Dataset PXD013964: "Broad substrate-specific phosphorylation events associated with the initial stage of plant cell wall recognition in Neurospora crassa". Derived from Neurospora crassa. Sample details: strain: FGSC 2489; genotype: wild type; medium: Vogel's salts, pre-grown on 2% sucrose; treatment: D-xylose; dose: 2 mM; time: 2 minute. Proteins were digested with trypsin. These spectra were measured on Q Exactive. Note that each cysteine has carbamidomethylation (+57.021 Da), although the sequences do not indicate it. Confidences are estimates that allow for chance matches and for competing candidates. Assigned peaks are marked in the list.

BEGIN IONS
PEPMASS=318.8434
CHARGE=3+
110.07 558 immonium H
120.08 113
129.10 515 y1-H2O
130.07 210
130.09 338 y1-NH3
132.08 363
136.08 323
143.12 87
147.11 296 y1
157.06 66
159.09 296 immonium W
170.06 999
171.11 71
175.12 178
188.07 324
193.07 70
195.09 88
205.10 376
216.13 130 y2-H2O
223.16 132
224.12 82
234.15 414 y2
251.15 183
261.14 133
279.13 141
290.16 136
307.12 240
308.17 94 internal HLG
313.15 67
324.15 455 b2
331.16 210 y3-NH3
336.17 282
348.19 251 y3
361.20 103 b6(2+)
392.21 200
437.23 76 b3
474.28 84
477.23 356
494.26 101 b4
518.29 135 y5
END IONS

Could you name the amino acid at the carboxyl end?
Residue: lysine (K).

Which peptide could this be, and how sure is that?
WHLGLNSK [0.99]

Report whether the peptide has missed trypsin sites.
No.

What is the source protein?
Regulator of nonsense transcripts 1 homolog (2E4.130, Q9HEH1), residues 314 to 321.

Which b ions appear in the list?
b2, b3, b4 and b6.